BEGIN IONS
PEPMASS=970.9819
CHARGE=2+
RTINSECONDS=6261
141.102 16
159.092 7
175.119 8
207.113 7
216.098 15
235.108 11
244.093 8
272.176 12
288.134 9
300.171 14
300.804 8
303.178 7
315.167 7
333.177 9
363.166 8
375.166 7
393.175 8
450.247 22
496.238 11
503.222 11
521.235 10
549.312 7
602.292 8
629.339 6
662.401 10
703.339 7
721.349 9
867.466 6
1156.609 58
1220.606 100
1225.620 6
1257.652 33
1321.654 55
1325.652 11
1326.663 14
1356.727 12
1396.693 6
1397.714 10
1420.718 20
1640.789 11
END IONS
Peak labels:
| m/z | ion |
|---|---|
| 175.119 | y1 +R |
| 303.178 | y2 +Q |
| 450.247 | y3 +F |
| 549.312 | y4 +V |
| 662.401 | y5 +L |
| 1220.606 | y10 |
| 1321.654 | y11 +T |
| 1420.718 | y12 +V |
| 393.175 | b4 |
| 521.235 | b5 +Q |
| 721.349 | b7 +VT |
| 1156.609 | y10-CH4SO |
| 1257.652 | y11-CH4SO |
| 1356.727 | y12-CH4SO |
| 288.134 | b3-H2O |
| 375.166 | b4-H2O |
| 503.222 | b5-H2O |
| 602.292 | b6-H2O |
| 703.339 | b7-H2O |
| 207.113 | internal SF-CO |
| 216.098 | internal SQ |
| 235.108 | internal SF |
| 315.167 | internal SQV |
| 363.166 | internal FSQ |
Proposed peptides: {"ASFSQVTPAQM[+15.9949]DLVFQR": "high"}
Modified residues: oxidation on M11
Molecular formula: C85H133N23O27S
Precursor mass error: +1.6 ppm
Bonds covered: 9 of 16
Protein match: Kynurenine/alpha-aminoadipate aminotransferase, mitochondrial (Aadat, Q64602)
Location: 400-416
Organism: Rattus norvegicus
Observed mass: 1939.949 Da
Residues whose order the peaks leave open: A1-S4, P8-D12

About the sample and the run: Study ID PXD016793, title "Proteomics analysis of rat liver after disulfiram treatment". Sample species: Rattus norvegicus. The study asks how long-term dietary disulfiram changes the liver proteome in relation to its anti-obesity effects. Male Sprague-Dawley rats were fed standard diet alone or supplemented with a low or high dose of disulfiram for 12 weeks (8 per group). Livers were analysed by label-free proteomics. Experimental condition: strain: Sprague-Dawley; material: liver; treatment: disulfiram; dose: 100 mg/kg body weight; medium: standard diet; time: 12 weeks. Proteins were digested with trypsin. Spectra were recorded on Q Exactive using HCD fragmentation.